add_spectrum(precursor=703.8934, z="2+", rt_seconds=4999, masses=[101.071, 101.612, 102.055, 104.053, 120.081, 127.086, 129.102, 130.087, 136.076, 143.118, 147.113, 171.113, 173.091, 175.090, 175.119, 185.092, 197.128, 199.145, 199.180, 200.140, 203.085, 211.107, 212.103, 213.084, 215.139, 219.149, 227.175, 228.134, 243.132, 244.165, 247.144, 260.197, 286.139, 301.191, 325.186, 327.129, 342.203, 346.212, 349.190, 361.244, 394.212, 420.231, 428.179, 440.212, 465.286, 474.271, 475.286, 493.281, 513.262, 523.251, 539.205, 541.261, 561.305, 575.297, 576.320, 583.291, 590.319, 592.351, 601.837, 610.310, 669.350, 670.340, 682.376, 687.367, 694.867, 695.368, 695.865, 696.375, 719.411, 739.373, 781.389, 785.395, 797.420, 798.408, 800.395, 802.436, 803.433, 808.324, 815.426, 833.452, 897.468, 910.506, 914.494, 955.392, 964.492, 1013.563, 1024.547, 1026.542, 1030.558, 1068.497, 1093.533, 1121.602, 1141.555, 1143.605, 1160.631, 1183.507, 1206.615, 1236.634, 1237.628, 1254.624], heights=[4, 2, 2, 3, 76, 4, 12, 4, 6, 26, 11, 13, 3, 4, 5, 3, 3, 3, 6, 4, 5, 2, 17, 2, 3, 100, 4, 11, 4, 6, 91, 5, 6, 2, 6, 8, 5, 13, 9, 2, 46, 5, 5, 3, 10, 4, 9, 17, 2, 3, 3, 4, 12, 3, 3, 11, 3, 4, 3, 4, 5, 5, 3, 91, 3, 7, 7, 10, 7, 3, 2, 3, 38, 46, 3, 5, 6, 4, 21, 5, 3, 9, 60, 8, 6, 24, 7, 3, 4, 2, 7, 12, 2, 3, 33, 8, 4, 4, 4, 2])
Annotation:
147.113 y1 +K
260.197 y2 +L
361.244 y3 +T
475.286 y4 +N
590.319 y5 +D
687.367 y6 +P
815.426 y7 +Q
914.494 y8 +V
1013.563 y9 +V
1160.631 y10 +F
247.144 b2 +FV
394.212 b3 +F
493.281 b4 +V
592.351 b5 +V
129.102 y1-18
130.087 y1-17
669.350 y6-18
670.340 y6-17
797.420 y7-18
897.468 y8-17
1143.605 y10-17
219.149 a2
465.286 a4
695.368 precursor-17^2
197.128 TL-18 internal
199.145 VV internal
200.140 VQ-28 internal
215.139 TL internal
228.134 VQ internal
325.186 VQP internal
327.129 PDN internal
346.212 VFV internal
428.179 PDNT internal
440.212 VQPD internal
474.271 FVVQ internal
541.261 PDNTL internal
101.071 Imm-Q
120.081 Imm-F
695.865 precursor-17^2 iso1
Assignment: FVFVVQPDNTLK
Reliability: highly likely, 90%
Modified residues: none
Monoisotopic mass: 1405.7606 Da
Share of listed intensity explained: 67%
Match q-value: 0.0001
Another precursor seems to contribute: GIDPNITIYC(+57.02)LK (2+, m/z 703.87): b2 171.113, b3 286.139, y3 420.231, y4 583.291, y5 696.375, y7 910.506, y8 1024.547, y9 1121.602, y10 1236.634

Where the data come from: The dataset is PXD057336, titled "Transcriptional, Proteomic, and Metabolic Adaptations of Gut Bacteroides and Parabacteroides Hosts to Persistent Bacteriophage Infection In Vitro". The protease here was trypsin. MS/MS on Orbitrap Exploris 480, fragmentation by HCD.